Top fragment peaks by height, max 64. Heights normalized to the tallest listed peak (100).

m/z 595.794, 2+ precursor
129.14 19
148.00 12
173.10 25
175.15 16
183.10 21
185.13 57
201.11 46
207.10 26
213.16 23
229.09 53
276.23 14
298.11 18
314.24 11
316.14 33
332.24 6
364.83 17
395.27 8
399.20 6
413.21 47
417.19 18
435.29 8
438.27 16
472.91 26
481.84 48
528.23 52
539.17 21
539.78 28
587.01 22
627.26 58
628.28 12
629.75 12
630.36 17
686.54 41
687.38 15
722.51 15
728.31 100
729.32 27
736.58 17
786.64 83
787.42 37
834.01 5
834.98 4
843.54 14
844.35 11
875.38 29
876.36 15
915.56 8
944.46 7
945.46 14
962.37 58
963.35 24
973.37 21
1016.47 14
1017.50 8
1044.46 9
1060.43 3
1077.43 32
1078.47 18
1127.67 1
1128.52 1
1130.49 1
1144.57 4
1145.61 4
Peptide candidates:
* LDSFTVDHTR: very high
Modified residues: none
Molecular formula: C51H79N15O18
Calculated mass: 1189.5728 Da
Matched intensity: 59%
Cleavages seen: 9 of 9
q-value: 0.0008
Measured neutral mass: 1189.573 Da
Termini: one end was not made by the enzyme
Stretches of unproven order: none
Fragment ions: 175.15 = y1, 276.23 = y2, 413.21 = y3, 528.23 = y4, 627.26 = y5, 314.24 = y5^2, 728.31 = y6, 364.83 = y6^2, 875.38 = y7, 438.27 = y7^2, 962.37 = y8, 481.84 = y8^2, 1077.43 = y9, 539.17 = y9^2, 229.09 = b2, 316.14 = b3, 915.56 = b8, 1016.47 = b9, 395.27 = y3-18, 944.46 = y8-18, 945.46 = y8-17, 1060.43 = y9-17, 298.11 = b3-18, 201.11 = a2, 587.01 = prec-18^2, 628.28 = y5 M+1, 729.32 = y6 M+1, 876.36 = y7 M+1, 963.35 = y8 M+1, 1017.50 = b9 M+1, 1078.47 = y9 M+1

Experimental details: Digestion: trypsin. How were the spectra acquired? On Orbitrap Fusion, using HCD. The fragment scans are low resolution (about ±0.5 m/z).